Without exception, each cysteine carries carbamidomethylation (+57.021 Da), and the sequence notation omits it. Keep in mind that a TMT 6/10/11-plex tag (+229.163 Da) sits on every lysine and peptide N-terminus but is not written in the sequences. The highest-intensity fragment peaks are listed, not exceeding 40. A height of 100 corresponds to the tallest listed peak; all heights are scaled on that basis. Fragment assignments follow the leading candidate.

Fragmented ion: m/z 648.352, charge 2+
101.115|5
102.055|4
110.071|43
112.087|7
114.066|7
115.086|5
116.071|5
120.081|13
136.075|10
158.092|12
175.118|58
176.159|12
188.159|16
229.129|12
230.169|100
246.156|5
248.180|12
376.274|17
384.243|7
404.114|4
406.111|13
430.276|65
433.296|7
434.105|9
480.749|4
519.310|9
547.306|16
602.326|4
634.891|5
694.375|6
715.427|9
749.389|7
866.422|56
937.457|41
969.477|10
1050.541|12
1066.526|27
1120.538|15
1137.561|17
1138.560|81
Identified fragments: 112.09 Imm-R-NH3, 120.08 Imm-F, 136.08 Imm-Y, 158.09 y1-NH3+, 175.12 y1+, 229.13 y2-NH3+, 230.17 tag ion, 246.16 y2+, 384.24 b2+, 430.28 y4+, 519.31 a3+, 547.31 b3+, 602.33 y6+, 694.38 b4+, 749.39 y7+, 866.42 b6+, 937.46 b7+, 969.48 y9+, 1050.54 b8+
Suggested sequence: PGYFGDAIAR
Confidence in the match: almost certain, 99%
PTMs: only the fixed ones | Formula: C57[13C]4H91N14[15N]O16 | Cleavages seen: 8 of 9 | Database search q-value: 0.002 | Protein: Laminin subunit beta-1 (NEMVEDRAFT_v1g187372, A7S9X8) | Stretches of unproven order: G5-D6

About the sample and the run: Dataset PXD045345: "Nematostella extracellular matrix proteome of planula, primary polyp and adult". This sample is of Nematostella vectensis origin. Sample details: material: decellularized mesoglea (extracellular matrix). The protease used was trypsin. The instrument was Q Exactive.